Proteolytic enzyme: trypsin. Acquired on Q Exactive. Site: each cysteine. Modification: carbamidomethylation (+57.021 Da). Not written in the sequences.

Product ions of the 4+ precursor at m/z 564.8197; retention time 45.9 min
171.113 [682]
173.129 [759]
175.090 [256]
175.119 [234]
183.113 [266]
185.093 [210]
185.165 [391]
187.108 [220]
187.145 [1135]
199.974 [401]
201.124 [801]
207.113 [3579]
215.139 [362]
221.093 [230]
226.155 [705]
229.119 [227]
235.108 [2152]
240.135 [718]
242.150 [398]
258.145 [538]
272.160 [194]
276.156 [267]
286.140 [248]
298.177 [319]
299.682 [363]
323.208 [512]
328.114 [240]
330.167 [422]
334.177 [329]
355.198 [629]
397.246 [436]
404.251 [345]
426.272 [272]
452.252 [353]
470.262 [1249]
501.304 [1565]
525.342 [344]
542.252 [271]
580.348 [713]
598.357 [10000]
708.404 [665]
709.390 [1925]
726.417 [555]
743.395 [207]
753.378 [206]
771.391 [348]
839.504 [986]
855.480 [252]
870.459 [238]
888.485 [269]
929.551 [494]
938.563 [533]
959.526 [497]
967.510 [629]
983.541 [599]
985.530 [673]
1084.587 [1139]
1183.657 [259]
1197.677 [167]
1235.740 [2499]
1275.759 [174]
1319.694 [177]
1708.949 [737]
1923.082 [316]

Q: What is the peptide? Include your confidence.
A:
#1 YAVTLDTEKPSIVIQPPKEK - 99%

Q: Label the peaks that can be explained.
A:
* 171.113 = internal-AV
* 173.129 = internal-VT-CO
* 183.113 = internal-VT-H2O
* 185.093 = internal-PS
* 187.145 = internal-TL-CO
* 201.124 = internal-VT
* 207.113 = a2
* 215.139 = internal-TL
* 226.155 = internal-KP
* 229.119 = internal-LD
* 235.108 = b2
* 242.150 = y4-H2O^2
* 258.145 = y2-H2O
* 272.160 = internal-AVT
* 276.156 = y2
* 298.177 = internal-PSI
* 299.682 = y5^2
* 323.208 = internal-PPK
* 330.167 = internal-TLD
* 334.177 = b3
* 355.198 = y6-NH3^2
* 397.246 = internal-PSIV
* 404.251 = y3
* 426.272 = internal-KPSI
* 452.252 = internal-PPKE
* 501.304 = y4
* 580.348 = y5-H2O
* 598.357 = y5
* 708.404 = y6-H2O
* 709.390 = b13^2
* 726.417 = y6
* 839.504 = y7
* 938.563 = y8
* 1235.740 = y11
* 1708.949 = y15
* 1923.082 = y17

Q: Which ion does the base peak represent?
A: m/z 598.357 corresponds to y5, i.e. the last 5 residues (PPKEK), charge 1+.

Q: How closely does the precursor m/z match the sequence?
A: The mass error is +3.7 ppm, as the calculated m/z is 564.8176.

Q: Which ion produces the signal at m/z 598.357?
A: The annotation at m/z 598.357 is y5, which stands for the last 5 residues (PPKEK), charge 1+.

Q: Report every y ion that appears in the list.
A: y2, y3, y4, y5, y6, y7, y8, y11, y15 and y17.